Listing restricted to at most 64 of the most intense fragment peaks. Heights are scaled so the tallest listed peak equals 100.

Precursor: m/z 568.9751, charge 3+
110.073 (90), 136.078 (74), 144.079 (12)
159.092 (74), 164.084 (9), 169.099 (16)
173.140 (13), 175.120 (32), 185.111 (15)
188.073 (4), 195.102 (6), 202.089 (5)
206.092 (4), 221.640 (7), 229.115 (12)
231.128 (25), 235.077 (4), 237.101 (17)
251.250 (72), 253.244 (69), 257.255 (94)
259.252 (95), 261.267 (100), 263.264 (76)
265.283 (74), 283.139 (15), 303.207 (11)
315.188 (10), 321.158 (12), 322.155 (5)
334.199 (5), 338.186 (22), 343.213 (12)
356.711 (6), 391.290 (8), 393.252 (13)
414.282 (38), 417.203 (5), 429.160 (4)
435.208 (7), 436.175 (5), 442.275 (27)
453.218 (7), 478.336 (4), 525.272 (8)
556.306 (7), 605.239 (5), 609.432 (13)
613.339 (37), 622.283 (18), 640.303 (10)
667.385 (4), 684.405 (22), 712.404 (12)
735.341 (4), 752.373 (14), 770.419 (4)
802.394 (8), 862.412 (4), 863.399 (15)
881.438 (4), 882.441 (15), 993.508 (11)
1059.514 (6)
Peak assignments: 110.073 imm(H); 136.078 imm(Y); 159.092 imm(W); 414.282 a1; 613.339 b3; 175.120 y1; 442.275 b1; 338.186 y2; 863.399 y6-NH3; 752.373 y5; 712.404 b4; 321.158 y2-NH3; 993.508 y7; 453.218 y3; 556.306 b2; 221.640 b1++; 356.711 b4++; 436.175 y3-NH3; 862.412 y6-H2O; 735.341 y5-NH3
Top candidate: (+304.21)-HNGVIQLWDYR, 99%
PTMs: a TMTpro tag on the N-terminus
Error: -2.0 ppm
Explained intensity: 35%
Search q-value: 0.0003
Organism: Cricetulus griseus
Peptide ends: one end was not made by the enzyme
Residues the ladder does not order: I5-Q6, L7-W8

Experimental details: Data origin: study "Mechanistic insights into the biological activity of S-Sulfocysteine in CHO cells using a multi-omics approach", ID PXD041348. Taxon: Cricetulus griseus. Conditions of this sample: run type: fraction series; strain: CHO-K1 GS; material: cells; extract: tryptic peptides, high pH reversed-phase fraction; fraction: fraction 3. Proteolytic enzyme: trypsin. Acquisition was done on timsTOF Pro.